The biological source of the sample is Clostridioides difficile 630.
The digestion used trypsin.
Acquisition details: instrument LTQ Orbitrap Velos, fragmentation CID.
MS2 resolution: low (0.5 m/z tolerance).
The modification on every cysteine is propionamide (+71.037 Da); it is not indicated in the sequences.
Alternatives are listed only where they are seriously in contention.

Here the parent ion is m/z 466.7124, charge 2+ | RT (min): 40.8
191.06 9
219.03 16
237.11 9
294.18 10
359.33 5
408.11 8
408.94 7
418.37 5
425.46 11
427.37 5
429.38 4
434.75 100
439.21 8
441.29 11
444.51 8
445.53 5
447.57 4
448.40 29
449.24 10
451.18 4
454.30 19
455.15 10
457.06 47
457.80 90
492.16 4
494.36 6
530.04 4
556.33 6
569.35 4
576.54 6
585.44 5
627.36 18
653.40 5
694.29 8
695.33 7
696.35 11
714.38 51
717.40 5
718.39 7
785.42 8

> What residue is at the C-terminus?
Lysine, K.

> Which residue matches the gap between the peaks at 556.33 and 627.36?
The peaks are 71.03 apart, matching alanine (A) with residue mass 71.04.

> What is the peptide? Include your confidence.
- M(+15.99)ASADFFK: near certain, 99%

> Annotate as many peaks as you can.
* 457.80 = precursor-H2O++
* 714.38 = y6
* 627.36 = y5
* 219.03 = b2
* 441.29 = y3
* 696.35 = y6-H2O
* 294.18 = y2
* 191.06 = a2
* 785.42 = y7
* 556.33 = y4
* 492.16 = b5

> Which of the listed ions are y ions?
y2, y3, y4, y5, y6 and y7.